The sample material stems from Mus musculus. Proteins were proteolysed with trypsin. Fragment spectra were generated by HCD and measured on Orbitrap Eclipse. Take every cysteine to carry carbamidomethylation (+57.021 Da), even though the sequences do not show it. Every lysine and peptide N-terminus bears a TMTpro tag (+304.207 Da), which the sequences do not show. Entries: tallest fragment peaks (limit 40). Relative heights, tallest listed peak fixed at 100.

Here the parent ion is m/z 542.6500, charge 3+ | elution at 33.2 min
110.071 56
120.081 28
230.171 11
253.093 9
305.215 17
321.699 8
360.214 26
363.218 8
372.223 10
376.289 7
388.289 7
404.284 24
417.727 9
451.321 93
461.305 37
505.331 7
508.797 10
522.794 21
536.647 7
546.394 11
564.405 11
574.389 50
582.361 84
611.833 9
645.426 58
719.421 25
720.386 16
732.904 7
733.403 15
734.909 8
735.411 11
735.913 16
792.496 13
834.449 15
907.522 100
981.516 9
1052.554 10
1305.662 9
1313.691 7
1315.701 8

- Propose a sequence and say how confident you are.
  * VGIAFDHMK - 99%

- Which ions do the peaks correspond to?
  - 907.52: b6
- 451.32: y1
- 582.36: y2
- 645.43: b4
- 110.07: imm(H)
- 574.39: b3
- 461.31: b2
- 120.08: imm(F)
- 360.21: y3++
- 719.42: y3
- 404.28: b1
- 522.79: b7++
- 305.22: cleaved tag
- 834.45: y4
- 792.50: b5
- 546.39: a3
- 1052.55: y6
- 981.52: y5
- 611.83: y8++
- 417.73: y4++
- 253.09: int. DH
- 376.29: a1
- 536.65: prec-H2O+++